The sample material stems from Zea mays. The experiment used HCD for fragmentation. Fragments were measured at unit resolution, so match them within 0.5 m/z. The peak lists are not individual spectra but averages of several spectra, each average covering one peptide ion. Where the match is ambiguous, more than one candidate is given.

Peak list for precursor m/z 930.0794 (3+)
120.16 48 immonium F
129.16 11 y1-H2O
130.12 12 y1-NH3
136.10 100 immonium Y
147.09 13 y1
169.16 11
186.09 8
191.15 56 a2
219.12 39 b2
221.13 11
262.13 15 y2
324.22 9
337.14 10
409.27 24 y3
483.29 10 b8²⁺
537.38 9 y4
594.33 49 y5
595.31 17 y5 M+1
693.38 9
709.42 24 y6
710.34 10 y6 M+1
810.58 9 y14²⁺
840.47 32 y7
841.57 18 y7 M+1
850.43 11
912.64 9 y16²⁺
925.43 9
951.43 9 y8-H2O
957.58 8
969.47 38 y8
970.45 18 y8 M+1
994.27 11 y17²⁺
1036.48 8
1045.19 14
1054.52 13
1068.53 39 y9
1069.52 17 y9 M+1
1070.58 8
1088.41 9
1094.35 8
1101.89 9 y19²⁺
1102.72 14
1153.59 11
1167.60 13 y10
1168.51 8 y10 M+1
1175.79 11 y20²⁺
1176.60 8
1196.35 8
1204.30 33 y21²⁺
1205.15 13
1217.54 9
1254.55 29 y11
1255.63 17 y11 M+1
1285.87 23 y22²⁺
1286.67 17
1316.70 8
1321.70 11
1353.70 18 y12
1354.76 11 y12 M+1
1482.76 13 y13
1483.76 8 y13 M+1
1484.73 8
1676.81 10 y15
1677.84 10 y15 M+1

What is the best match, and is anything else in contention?
FAYGFDTYFGHEVSVVEMDGQFDK, firm

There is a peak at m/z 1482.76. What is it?
The peak at m/z 1482.76 comes from y13, that is, the last 13 residues (EVSVVEMDGQFDK), charge 1+.

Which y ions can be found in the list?
y1, y2, y3, y4, y5, y6, y7, y8, y9, y10, y11, y12, y13, y14, y15, y16, y17, y19, y20, y21 and y22.

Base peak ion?
m/z 136.10 is identified as immonium Y, representing the immonium ion of tyrosine.